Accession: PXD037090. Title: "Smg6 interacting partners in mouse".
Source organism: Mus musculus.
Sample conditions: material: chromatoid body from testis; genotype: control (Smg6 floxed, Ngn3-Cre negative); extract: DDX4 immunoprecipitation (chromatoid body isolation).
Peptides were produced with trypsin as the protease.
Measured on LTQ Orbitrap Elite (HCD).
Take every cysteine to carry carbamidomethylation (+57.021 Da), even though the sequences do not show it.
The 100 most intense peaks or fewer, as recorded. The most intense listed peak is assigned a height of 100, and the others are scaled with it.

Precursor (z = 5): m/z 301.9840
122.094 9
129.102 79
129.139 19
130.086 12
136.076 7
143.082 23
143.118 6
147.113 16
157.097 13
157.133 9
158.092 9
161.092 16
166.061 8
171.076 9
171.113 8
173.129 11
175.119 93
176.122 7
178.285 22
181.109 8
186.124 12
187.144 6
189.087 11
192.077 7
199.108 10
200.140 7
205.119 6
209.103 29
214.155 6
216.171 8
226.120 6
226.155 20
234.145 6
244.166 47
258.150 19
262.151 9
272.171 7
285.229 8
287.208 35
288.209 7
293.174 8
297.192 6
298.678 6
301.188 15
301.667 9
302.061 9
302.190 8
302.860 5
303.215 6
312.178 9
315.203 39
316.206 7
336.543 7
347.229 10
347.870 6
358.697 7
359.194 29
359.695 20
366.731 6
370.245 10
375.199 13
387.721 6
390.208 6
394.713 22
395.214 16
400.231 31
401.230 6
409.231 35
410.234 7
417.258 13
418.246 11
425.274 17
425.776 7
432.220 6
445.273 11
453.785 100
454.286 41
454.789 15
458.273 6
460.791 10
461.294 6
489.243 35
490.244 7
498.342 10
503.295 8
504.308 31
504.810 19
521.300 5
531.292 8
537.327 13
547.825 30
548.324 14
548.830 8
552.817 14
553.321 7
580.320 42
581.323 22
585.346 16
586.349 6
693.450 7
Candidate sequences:
* KKNPAPTIDIRPR	0.40
* ALSLLKKEFELSK	0.10
The evidence is split between these peptides.
Precursor neutral mass: 1504.884 Da
Fragment matches (top candidate): 175.119 -> y1, 272.171 -> y2, 129.102 -> b2^2, 186.124 -> b3^2, 158.092 -> y1-17, 176.122 -> y1+i